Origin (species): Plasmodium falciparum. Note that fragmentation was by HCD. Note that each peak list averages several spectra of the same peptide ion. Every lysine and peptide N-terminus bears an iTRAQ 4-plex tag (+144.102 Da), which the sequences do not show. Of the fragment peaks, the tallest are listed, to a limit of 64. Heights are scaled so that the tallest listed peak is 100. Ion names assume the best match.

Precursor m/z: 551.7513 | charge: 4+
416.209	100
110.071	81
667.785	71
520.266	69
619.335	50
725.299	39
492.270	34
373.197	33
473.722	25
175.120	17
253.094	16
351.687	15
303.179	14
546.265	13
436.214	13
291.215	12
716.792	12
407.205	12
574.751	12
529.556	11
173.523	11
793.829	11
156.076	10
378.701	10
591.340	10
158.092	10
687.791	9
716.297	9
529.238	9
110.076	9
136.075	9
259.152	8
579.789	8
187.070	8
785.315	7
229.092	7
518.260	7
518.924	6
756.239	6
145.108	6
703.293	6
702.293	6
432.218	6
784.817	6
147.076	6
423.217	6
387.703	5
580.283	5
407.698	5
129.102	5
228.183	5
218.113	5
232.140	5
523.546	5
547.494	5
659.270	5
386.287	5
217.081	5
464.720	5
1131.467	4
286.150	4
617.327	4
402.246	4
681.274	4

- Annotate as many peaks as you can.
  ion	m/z
y1 +R	175.120
y2 +G	232.140
y3 +A	303.179
y4 +E	432.218
y5 +N	546.265
y6^2 +R	351.687
y7^2 +E	416.209
y8^2 +D	473.722
y10^2 +SD	574.751
y12^2 +GE	667.785
b1 +N	259.152
b2 +N	373.197
b3 +F	520.266
b4 +V	619.335
b5^2 +H	378.701
y1-17	158.092
y3-17	286.150
y7-18^2	407.205
y7-17^2	407.698
y8-18^2	464.720
y10-17	1131.467
y12-17^2	659.270
y13-17^2	716.297
y14-17^2	784.817
a3	492.270
a4	591.340
prec-17^4	547.494
int. GE	187.070
int. ES	217.081
int. ERNE	529.238
immonium H	110.071
intact tag	145.108
y13-17^2 M+1	716.792
y14-17^2 M+1	785.315

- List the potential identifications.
  NNFVHNGESDDERNEAGR
Posterior probability: 99%

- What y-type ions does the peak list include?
  y1, y2, y3, y4, y5, y6, y7, y8, y10 and y12.